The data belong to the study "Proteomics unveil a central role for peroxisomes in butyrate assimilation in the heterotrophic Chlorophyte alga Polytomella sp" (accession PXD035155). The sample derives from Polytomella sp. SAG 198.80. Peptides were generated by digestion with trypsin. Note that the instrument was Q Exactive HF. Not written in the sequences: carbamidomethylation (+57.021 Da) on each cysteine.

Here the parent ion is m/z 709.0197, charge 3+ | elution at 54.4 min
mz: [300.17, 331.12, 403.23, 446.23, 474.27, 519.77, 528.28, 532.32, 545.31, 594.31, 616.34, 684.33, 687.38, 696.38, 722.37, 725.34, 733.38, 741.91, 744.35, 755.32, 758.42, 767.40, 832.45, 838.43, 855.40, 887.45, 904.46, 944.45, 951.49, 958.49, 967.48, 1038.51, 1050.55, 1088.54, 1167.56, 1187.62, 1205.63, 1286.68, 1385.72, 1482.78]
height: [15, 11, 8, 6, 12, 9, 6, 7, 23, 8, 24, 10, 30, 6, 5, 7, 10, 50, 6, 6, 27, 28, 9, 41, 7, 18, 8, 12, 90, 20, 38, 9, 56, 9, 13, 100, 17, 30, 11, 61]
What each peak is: 967.48 [b9], 687.38 [y8], 767.40 [b7], 758.42 [y9], 616.34 [y7], 545.31 [y6], 958.49 [y11], 887.45 [y10], 300.17 [b2], 1167.56 [b11], 474.27 [y5], 1038.51 [b10], 904.46 [y20-H2O++], 403.23 [y4], 696.38 [b6], 528.28 [b4]
Candidates, best first:
1) LWIDPAAAEAEAEAAAAAAANK, probability 99%
Modified residues: none
Theoretical neutral mass: 2124.0487 Da
Intensity explained: 33%
Backbone bonds with an ion: 14 of 21
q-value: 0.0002
Protein match: DnaJ homolog subfamily C member 2 (PPAR00522_LOCUS4686, A0A7S0USX6)
Order not fixed by the main ion series: L1-W2, I3-D4, P5-A6, A8-E9, A19-K22
Likely interfering peptide: TNDVTLPVVHVIEFAAGTSR/3 at m/z 709.38, with 331.12 [b3], 951.49 [y9], 1187.62 [y11], 1286.68 [y12]